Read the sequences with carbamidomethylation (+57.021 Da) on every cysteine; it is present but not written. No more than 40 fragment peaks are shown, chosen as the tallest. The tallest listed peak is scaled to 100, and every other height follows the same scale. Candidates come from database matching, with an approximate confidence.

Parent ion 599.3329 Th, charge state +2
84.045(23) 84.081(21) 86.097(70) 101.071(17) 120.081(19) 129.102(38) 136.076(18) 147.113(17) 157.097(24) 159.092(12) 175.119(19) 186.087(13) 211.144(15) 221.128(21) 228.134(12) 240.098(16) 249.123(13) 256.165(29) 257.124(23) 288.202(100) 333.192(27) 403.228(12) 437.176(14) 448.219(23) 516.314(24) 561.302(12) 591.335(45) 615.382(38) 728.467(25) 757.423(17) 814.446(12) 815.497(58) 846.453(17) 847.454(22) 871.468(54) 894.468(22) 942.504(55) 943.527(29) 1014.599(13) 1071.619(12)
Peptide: VGVAGGPVIDWK (99%)
Formula: C56H88N14O15 | Calculated mass: 1196.6554 Da | Precursor error: -3.4 ppm | Protein match: Dipeptidyl peptidase IV (PBR_2849, D8DT96) | Species: Segatella baroniae | Order not shown by the fragments: V1-G2, P7-V8
Matched peaks:
84.081  Imm-K-NH3
86.097  Imm-L/I
129.102  a2+
147.113  y1+
157.097  b2+
159.092  Imm-W
186.087  int. AGG
228.134  int. GVA
256.165  b3+
333.192  y2+
448.219  y3+
561.302  y4+
757.423  y6+
814.446  y7+
871.468  y8+
942.504  y9+

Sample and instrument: Source species: Segatella baroniae B14. Protein extraction, SDS-PAGE, in-gel tryptic digest, STAGE tips; nano-LC (C18, 110 min gradient) on Q Exactive HF-X, label-free quantification with MaxQuant. The sample: strain: B14; material: cells; medium: M2-B. Cleaved with trypsin. How were the ions fragmented? By HCD.